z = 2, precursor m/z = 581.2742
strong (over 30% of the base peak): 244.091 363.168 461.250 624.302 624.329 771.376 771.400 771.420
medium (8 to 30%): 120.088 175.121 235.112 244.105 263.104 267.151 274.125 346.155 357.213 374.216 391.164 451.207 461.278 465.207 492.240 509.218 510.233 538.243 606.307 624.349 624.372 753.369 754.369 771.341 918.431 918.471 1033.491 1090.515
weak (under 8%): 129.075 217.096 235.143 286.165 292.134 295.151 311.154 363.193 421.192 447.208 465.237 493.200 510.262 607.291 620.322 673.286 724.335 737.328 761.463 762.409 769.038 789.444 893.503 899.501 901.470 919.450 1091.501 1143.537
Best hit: AGDFFYSAQR
Certainty: 99%
Other candidates: none
Modifications: none | Mass error: +7.5 ppm
Marked peaks: 175.121 = y(1)+; 374.216 = y(3)+; 461.250 = y(4)+; 624.302 = y(5)+; 771.376 = y(6)+; 918.431 = y(7)+; 1033.491 = y(8)+; 1090.515 = y(9)+; 244.091 = b(3)+; 391.164 = b(4)+; 538.243 = b(5)+; 606.307 = y(5)-H2O+; 607.291 = y(5)-NH3+; 753.369 = y(6)-H2O+; 754.369 = y(6)-NH3+; 451.207 = y(7)-NH3++; 363.168 = a(4)+; 510.233 = a(5)+; 235.112 = int(DF-CO); 263.104 = int(DF); 267.151 = int(FF-CO); 295.151 = int(FF); 1091.501 = y(9)+ isotope

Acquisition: Organisms in this study: Arabidopsis thaliana and Zea mays. The proteins were cleaved with trypsin. Instrument: TripleTOF 5600.